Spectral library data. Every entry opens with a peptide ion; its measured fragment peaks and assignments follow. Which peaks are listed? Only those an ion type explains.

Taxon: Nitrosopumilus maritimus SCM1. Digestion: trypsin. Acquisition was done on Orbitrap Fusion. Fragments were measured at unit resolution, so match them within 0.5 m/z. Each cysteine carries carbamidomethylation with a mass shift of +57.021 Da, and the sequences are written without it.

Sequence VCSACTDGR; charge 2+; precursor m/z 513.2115
157.07 2 <y1-H2O>
175.17 2 <y1>
215.10 2 <y2-NH3>
232.19 27 <y2 or a2>
243.10 12 <b2-NH3>
260.09 21 <b2>
304.68 2 <y5++>
319.11 4 <a3>
400.32 3 <b4-H2O>
448.25 10 <y4>
449.30 2 <y4 isotope>
463.72 13 <y8++>
591.28 3 <y5-NH3>
608.28 19 <y5>
609.26 4 <y5 isotope>
679.34 25 <y6 or b6>
748.35 2 <y7-H2O>
749.36 4 <y7-NH3>
766.40 100 <y7>
767.39 38 <y7 isotope>
776.39 13 <b7-H2O>
909.40 3 <y8-NH3>
926.40 16 <y8>
927.39 8 <y8 isotope>
Estimated confidence: almost certain

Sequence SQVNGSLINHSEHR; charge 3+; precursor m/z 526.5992
175.17 21 <y1>
199.13 14 <b2-NH3>
216.14 100 <b2>
312.23 25 <y2>
315.22 15 <b3>
390.21 9 <y6++>
441.23 6 <y3>
446.82 7 <y7++>
503.33 12 <y8++>
546.85 10 <y9++>
566.35 7 <y10-H2O++>
575.34 27 <y10++>
623.32 7 <y11-H2O++>
632.38 51 <y11++>
665.36 26 <y5>
666.35 8 <y5 isotope>
672.91 5 <y12-H2O++>
681.87 62 <y12++>
779.39 47 <y6>
780.42 19 <y6 isotope>
892.50 25 <y7>
893.48 9 <y7 isotope>
1005.52 8 <y8>
1149.63 8 <y10>
1150.64 5 <y10 isotope>
Estimated confidence: almost certain

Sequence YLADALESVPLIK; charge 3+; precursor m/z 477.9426
129.14 9 <y1-H2O>
136.08 31 <imm(Y)>
147.14 12 <y1>
187.13 12 <y3++>
235.74 13 <y4++>
242.23 4 <y2-H2O>
249.20 23 <a2>
260.22 21 <y2>
277.18 15 <b2>
324.24 13 <b6++>
348.26 7 <b3>
373.34 7 <y3>
393.23 6 <y7++>
445.25 5 <b4-H2O>
463.24 19 <b4>
464.22 4 <b4 isotope>
470.40 100 <y4>
471.36 26 <y4 isotope>
506.31 15 <a5>
516.36 5 <b5-H2O>
569.45 9 <y5>
647.38 7 <b6>
656.47 36 <y6>
657.47 15 <y6 isotope>
767.53 14 <y7-H2O>
785.53 24 <y7>
786.48 14 <y7 isotope>
Estimated confidence: almost certain